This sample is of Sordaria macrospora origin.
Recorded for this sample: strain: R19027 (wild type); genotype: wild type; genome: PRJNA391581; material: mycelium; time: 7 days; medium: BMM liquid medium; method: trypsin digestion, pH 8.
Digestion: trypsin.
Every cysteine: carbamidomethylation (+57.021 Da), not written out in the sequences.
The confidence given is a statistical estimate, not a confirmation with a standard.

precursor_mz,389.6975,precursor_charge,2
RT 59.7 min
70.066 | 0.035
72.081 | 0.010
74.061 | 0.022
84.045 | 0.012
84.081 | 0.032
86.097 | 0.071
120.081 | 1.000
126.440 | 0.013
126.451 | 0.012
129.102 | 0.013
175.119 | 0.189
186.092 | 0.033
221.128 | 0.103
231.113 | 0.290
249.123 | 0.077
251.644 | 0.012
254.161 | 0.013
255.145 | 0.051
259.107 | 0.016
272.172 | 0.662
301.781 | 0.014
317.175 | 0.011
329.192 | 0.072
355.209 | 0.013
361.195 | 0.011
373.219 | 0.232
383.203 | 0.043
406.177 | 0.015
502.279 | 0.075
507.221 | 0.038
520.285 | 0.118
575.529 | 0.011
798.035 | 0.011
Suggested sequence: KSSM[Oxidation]GPR
Estimated confidence: confident, 98%
Lower-ranked matches: none close
PTMs: oxidation on M4
Chemical formula: C30H55N11O11S
Explained intensity: 33%
Backbone bonds with an ion: 3 of 6
Source protein: Uncharacterized protein (SMACR_06809, A0A8S8ZNV3)
Protein's organism: Sordaria macrospora
Order not fixed by the main ion series: K1-M4
Fragment ions: immonium P 70.066, immonium K-NH3 84.081, y1 175.119, y2-H2O 254.161, y2-NH3 255.145, y2 272.172, y3 329.192, b5 507.221